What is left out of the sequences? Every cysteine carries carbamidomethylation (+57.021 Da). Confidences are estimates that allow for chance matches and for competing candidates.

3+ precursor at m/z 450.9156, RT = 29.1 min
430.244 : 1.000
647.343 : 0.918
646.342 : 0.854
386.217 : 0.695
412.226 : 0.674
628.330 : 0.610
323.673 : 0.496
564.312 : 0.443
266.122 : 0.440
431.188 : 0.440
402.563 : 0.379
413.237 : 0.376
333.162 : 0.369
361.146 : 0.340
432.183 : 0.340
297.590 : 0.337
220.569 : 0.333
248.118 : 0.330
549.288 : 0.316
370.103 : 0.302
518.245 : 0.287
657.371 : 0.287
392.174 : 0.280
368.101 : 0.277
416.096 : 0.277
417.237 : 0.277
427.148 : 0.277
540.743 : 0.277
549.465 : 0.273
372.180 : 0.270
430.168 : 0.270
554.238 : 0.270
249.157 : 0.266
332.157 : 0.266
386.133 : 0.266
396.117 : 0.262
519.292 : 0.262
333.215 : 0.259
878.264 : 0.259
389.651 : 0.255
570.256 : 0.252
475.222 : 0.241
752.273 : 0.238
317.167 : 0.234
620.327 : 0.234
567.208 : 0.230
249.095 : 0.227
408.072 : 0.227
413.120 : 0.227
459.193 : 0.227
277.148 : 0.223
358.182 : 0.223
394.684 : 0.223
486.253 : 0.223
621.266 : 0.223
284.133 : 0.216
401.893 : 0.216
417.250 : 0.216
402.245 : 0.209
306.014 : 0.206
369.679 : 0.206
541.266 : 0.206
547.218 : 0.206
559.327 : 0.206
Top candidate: FPAYLIPHHQK
Posterior probability: 0.90
Modifications: none
Error: +0.4 ppm
Explained intensity: 12%
Bond coverage: 4 of 10
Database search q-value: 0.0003
From protein: Glycosyltransferase (CCNA_01066, A0A0H3C6E6)
Residues: 74-84
Organism: Caulobacter vibrioides
Precursor neutral mass: 1349.725 Da
Matched peaks:
412.226 y_3
549.288 y_4
646.342 y_5
323.673 y_5(2+)
401.893 y_10(3+)

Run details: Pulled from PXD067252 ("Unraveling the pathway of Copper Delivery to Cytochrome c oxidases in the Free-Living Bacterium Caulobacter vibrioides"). In terms of species, the sample is from Caulobacter vibrioides NA1000. Experimental condition: strain: NA1000; material: whole cells. Protein digestion was performed with trypsin. These spectra were measured on timsTOF Pro.